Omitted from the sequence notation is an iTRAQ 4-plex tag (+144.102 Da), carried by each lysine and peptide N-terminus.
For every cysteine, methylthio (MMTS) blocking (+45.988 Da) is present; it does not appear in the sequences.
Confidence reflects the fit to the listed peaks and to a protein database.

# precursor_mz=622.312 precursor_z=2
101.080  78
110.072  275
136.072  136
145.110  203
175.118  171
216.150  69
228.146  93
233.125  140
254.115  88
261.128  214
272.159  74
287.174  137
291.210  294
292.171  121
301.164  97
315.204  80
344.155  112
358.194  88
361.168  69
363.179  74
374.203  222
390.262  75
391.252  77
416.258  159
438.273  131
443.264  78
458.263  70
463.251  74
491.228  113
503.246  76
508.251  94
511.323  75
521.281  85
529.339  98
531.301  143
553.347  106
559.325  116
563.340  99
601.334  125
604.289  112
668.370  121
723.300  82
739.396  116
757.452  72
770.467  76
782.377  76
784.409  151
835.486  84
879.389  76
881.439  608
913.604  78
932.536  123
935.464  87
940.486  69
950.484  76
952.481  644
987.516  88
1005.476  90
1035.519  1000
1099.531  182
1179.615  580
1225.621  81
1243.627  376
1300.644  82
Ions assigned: {"y8": 952.481, "y7": 881.439, "internal PYL": 374.203, "y1": 175.118, "y6": 784.409, "imm(Y)": 136.072, "y4-NH3": 491.228, "y3-NH3": 344.155, "y4": 508.251, "y8-NH3": 935.464, "b2": 363.179, "b7": 940.486}
ID: M[+15.9949]APYLFGER (very strong, 99%)
PTMs: oxidation on M1 | Theoretical neutral mass: 1242.6189 Da | Intensity explained: 25% | Cleavages seen: 6 of 8 | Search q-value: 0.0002 | Observed mass: 1242.609 Da

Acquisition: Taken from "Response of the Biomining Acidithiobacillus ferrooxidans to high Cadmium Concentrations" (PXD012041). Species: Acidithiobacillus ferrooxidans ATCC 53993. Sample conditions: strain: ATCC 53993; material: cells; itraq mix: control (114), adapted to 100 mM CdSO4 (115), 60 min shock in 75 mM CdSO4 (116). The digest was prepared with trypsin. The peptides were measured on TripleTOF 5600.